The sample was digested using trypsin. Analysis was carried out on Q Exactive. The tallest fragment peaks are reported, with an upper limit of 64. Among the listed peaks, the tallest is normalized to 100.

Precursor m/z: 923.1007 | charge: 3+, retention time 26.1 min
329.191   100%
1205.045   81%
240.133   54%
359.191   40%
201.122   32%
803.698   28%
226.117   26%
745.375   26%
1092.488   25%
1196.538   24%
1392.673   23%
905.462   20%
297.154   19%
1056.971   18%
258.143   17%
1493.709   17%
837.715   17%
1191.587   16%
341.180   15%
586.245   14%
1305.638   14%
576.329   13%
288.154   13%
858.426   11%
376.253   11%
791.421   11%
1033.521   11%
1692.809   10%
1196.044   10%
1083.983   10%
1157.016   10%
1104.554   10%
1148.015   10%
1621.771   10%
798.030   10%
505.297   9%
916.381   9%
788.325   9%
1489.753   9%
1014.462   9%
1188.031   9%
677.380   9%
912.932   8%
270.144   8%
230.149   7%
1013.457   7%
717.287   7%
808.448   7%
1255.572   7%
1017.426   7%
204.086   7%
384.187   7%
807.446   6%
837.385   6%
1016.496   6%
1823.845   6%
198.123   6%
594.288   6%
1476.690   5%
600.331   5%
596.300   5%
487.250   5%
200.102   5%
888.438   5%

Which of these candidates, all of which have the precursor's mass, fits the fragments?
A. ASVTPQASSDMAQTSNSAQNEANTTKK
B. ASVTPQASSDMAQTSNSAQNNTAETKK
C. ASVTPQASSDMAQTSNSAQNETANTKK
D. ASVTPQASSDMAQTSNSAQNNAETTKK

The answer is ASVTPQASSDMAQTSNSAQNNTAETKK, option B.

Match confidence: near certain
Peaks accounted for: [(198.123, "internal-PQ-CO"), (200.102, "internal-QA"), (201.122, "internal-VT"), (226.117, "internal-PQ"), (230.149, "a3"), (240.133, "b3-H2O"), (258.143, "b3"), (270.144, "internal-SVT-H2O"), (288.154, "internal-SVT"), (297.154, "internal-PQA"), (341.180, "b4-H2O"), (359.191, "b4"), (376.253, "y3"), (384.187, "internal-PQAS"), (505.297, "y4"), (576.329, "y5"), (586.245, "internal-PQASSD"), (596.300, "y11^2"), (677.380, "y6"), (791.421, "y7"), (837.385, "y24^3"), (837.715, "y24^3 iso1"), (888.438, "y8-NH3"), (905.462, "y8"), (1013.457, "y19^2"), (1016.496, "y9-NH3"), (1033.521, "y9"), (1056.971, "y20^2"), (1083.983, "y21-NH3^2"), (1092.488, "y21^2"), (1104.554, "y10"), (1148.015, "y22-NH3^2"), (1191.587, "y11"), (1196.044, "y23-H2O^2"), (1196.538, "y23-NH3^2"), (1205.045, "y23^2"), (1255.572, "y24^2"), (1305.638, "y12"), (1392.673, "y13"), (1476.690, "y14-NH3"), (1493.709, "y14"), (1621.771, "y15"), (1692.809, "y16"), (1823.845, "y17")]